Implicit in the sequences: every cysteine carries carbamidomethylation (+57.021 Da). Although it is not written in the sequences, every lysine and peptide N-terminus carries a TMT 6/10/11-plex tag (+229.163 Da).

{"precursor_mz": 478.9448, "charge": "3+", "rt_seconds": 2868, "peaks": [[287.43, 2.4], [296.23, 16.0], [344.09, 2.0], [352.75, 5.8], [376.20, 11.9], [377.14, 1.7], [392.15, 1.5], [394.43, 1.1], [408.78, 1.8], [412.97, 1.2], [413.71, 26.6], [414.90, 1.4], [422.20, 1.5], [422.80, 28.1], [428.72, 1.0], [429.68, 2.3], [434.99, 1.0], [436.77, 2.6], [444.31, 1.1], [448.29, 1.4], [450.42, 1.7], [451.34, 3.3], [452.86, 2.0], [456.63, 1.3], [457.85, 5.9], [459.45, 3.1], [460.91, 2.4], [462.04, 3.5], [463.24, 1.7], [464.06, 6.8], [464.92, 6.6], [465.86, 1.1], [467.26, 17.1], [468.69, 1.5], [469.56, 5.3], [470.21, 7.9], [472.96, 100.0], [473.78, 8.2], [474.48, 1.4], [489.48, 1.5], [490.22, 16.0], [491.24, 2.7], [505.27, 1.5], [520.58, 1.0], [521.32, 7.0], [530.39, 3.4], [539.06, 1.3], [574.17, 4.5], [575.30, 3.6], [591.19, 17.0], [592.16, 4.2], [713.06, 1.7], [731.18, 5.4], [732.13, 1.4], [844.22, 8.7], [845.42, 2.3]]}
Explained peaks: {"376.20": "y1", "490.22": "y2", "591.19": "y3", "296.23": "y3^2", "352.75": "y4^2", "731.18": "b5", "844.22": "b6", "574.17": "y3-17", "413.71": "b6-18^2", "464.06": "b7-18^2", "422.80": "b6^2 or y6-18^2", "377.14": "y1+i", "491.24": "y2+i", "592.16": "y3+i", "732.13": "b5+i", "845.42": "b6+i"}
Peptide matches:
* DDLGTITNK - strong, 90%
Mods: only the fixed ones
Chemical formula: C56[13C]8H109N13[15N]2O21
Precursor error: -0.4 ppm
Explained intensity: 42%
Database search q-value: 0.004
Organism: Mus musculus
Order not fixed by the main ion series: D1-T5

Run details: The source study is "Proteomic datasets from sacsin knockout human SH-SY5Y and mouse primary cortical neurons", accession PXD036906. The sample was obtained from Mus musculus. Proteolysis: trypsin. Precursor fragmentation: CID. Fragment masses are of low resolution, good to about 0.5 m/z.